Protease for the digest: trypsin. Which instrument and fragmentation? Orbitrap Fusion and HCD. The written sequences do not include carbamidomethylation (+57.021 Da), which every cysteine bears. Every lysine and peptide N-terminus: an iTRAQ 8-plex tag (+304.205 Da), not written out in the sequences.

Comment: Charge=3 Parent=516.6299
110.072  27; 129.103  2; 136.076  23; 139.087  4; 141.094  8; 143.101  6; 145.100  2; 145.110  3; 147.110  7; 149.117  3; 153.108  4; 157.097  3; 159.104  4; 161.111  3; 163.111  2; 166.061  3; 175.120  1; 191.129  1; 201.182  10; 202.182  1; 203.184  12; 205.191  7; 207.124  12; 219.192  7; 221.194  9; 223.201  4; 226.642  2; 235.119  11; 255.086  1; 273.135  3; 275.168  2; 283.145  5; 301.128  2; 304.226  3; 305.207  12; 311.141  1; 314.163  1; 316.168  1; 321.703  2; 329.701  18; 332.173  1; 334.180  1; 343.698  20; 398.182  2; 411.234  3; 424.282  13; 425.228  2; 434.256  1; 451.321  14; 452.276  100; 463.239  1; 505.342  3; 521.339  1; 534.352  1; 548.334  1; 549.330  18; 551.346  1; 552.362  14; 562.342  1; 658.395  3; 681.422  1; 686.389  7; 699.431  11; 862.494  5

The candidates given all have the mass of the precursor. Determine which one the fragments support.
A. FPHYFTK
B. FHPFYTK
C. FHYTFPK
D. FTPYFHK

Option A.

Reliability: 99%
Explained peaks: 110.072 is immonium H, 136.076 is immonium Y, 207.124 is PH-CO internal, 235.119 is PH internal, 273.135 is HY-CO internal, 301.128 is HY internal, 343.698 is b3^2, 398.182 is PHY internal, 424.282 is a1, 425.228 is b4^2, 451.321 is y1, 452.276 is b1, 521.339 is a2, 534.352 is y2-H2O, 549.330 is b2, 552.362 is y2, 658.395 is a3, 681.422 is y3-H2O, 686.389 is b3, 699.431 is y3, 862.494 is y4